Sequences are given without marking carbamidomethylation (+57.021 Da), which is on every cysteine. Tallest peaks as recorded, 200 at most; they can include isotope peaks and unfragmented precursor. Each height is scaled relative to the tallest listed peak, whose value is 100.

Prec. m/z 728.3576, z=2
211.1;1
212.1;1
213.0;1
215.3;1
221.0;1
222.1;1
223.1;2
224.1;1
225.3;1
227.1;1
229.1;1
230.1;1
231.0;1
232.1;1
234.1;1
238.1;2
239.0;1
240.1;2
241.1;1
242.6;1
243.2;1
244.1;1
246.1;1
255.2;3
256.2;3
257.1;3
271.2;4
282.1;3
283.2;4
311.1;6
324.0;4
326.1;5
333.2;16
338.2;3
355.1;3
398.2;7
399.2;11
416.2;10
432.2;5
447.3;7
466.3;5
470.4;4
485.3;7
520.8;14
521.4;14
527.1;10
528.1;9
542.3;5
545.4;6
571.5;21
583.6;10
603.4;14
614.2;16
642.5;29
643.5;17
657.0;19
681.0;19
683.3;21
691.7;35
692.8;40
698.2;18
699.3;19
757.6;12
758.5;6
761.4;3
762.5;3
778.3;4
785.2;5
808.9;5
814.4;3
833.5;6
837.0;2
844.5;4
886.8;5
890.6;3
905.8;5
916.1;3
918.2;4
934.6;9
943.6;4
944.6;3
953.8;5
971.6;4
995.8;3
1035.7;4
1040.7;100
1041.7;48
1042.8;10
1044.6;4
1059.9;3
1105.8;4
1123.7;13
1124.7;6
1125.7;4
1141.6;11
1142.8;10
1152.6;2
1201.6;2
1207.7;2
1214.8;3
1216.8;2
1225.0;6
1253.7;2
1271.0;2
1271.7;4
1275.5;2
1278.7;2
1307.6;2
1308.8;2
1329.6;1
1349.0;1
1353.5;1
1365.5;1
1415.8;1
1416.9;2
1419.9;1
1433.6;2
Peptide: GQETPGEDPLVTGR, 0.99
Modified residues: none | Molecular formula: C60H98N18O24 | Calculated mass: 1454.7001 Da | Precursor mass error: +0.4 ppm | Backbone bonds with an ion: 8 of 13 | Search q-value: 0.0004 | Observed mass: 1454.701 Da
Peak identities: {"333.2": "y3", "432.2": "y4", "545.4": "y5", "642.5": "y6", "757.6": "y7", "943.6": "y9", "1040.7": "y10", "520.8": "y10 2+", "1141.6": "y11", "571.5": "y11 2+", "416.2": "b4", "699.3": "b7", "814.4": "b8", "398.2": "b4-H2O", "399.2": "b4-NH3", "1207.7": "b12-NH3", "485.3": "a5", "542.3": "a6", "1123.7": "b11 or y11-H2O", "758.5": "y7 isotope", "944.6": "y9 isotope", "1041.7": "y10 isotope", "1142.8": "y11 isotope"}

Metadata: In terms of species, the sample is from Populus tremula x Populus alba. The sample: strain: INRA 717-1B4; material: leaf; extract: chitin bead affinity pull-down, SDS-PAGE gel slice in-gel tryptic digest. The protease here was trypsin. Spectrometer: LTQ Orbitrap Velos. MS2 resolution: low (0.5 m/z tolerance).